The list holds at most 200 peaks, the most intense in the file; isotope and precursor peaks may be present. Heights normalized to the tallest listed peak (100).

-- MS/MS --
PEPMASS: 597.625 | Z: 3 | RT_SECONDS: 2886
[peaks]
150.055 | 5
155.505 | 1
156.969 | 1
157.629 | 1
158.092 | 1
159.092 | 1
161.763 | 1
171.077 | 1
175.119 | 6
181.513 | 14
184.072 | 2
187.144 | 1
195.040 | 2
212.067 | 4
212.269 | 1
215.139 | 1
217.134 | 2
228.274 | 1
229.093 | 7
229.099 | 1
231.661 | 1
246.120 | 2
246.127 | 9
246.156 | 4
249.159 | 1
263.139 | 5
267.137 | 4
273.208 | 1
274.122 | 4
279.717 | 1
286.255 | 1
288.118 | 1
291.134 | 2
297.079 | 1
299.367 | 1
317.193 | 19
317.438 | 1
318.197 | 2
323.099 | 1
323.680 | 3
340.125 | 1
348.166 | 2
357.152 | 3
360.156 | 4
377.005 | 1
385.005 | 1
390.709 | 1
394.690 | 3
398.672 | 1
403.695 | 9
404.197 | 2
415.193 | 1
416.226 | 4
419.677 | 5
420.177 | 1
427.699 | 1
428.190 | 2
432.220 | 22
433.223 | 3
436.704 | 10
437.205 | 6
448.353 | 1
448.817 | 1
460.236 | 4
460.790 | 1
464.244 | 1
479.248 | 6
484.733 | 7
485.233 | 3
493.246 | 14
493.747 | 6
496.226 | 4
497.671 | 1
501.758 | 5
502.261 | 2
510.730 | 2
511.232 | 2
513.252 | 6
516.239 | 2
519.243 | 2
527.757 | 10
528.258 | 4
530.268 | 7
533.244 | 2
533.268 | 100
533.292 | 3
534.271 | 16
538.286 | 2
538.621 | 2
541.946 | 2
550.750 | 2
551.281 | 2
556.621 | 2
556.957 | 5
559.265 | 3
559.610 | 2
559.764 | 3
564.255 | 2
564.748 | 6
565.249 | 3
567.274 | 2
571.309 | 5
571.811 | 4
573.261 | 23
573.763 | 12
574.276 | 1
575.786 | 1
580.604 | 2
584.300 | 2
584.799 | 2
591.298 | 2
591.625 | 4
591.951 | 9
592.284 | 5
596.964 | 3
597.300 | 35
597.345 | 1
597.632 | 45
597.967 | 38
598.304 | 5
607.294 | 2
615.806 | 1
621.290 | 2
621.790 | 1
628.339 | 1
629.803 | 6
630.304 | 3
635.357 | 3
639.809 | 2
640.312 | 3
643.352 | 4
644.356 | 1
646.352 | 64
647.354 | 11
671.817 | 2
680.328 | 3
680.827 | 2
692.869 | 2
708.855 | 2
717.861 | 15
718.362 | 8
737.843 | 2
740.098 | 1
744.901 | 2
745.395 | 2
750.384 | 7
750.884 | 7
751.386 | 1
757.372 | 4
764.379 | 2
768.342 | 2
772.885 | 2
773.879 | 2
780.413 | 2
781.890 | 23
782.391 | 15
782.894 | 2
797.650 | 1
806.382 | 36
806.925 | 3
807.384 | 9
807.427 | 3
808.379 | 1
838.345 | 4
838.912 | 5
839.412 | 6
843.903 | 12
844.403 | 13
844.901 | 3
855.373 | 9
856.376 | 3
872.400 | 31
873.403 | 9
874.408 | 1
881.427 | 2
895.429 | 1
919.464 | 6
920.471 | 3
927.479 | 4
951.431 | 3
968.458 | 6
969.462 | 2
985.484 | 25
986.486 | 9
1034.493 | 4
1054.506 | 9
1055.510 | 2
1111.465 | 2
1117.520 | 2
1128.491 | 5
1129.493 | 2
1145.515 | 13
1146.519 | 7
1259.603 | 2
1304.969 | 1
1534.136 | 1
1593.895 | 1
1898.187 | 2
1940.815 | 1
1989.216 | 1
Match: NNQRPFDLC[+57.0215]ITDAAR 99%
Molecular formula: C74H119N25O25S; Monoisotopic mass: 1789.8530 Da; Intensity explained: 65%
Peak labels:
y1-NH3: 158.092
y1: 175.119
int IT-CO: 187.144
b2-NH3: 212.067
int IT: 215.139
b2: 229.093
int LC[+57.0215]-CO: 246.127
y2: 246.156
y5^2: 267.137
int LC[+57.0215]: 274.122
int TDA: 288.118
y3: 317.193
y3 13C: 318.197
y6^2: 323.680
b3-NH3: 340.125
b3: 357.152
int PFD: 360.156
y7-H2O^2: 394.690
y7^2: 403.695
y7^2 13C: 404.197
y4-NH3: 415.193
b7-H2O^2: 427.699
b7-NH3^2: 428.190
y4: 432.220
y4 13C: 433.223
b7^2: 436.704
b7^2 13C: 437.205
y8^2: 460.236
b8-NH3^2: 484.733
b8-NH3^2 13C: 485.233
b8^2: 493.246
b8^2 13C: 493.747
b4-NH3: 496.226
b4: 513.252
y5-NH3: 516.239
y5: 533.268
y5 13C: 534.271
y14^3: 559.610
b9-H2O^2: 564.255
b9-NH3^2: 564.748
b9-NH3^2 13C: 565.249
b9^2: 573.261
b9^2 13C: 573.763
prec-H2O^3: 591.625
prec-NH3^3: 591.951
prec-NH3^3 13C: 592.284
b10-NH3^2: 621.290
b10-NH3^2 13C: 621.790
y6-H2O: 628.339
b10^2: 629.803
b10^2 13C: 630.304
y11^2: 639.809
y6: 646.352
y6 13C: 647.354
b11-NH3^2: 671.817
b11^2: 680.328
b11^2 13C: 680.827
y12-H2O^2: 708.855
y12^2: 717.861
y12^2 13C: 718.362
b12^2: 737.843
b6: 757.372
y13-H2O^2: 772.885
y13^2: 781.890
y13^2 13C: 782.391
y13^2 13C2: 782.894
y7: 806.382
y7 13C: 807.384
y14^2: 838.912
y14^2 13C: 839.412
a7: 844.403
b7-NH3: 855.373
b7-NH3 13C: 856.376
b7: 872.400
b7 13C: 873.403
b7 13C2: 874.408
y8: 919.464
y8 13C: 920.471
b8-NH3: 968.458
b8-NH3 13C: 969.462
b8: 985.484
b8 13C: 986.486
y9: 1034.493
a9: 1117.520
b9-NH3: 1128.491
b9-NH3 13C: 1129.493
b9: 1145.515
b9 13C: 1146.519

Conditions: The material is from Chlamydomonas reinhardtii. Recorded for this sample: strain: CC-4422 (dhc1b-3, mt+); genotype: dhc1b-3 temperature-sensitive dynein-2 heavy chain mutant; material: cilia; treatment: 34 °C for 10 hours, in situ DSSO cross-linking; medium: Tris-acetate-phosphate (TAP); extract: DSSO cross-linked peptides, size exclusion chromatography fraction; fraction: SEC B12. Protease used: trypsin. What were the spectra measured on? Orbitrap Eclipse.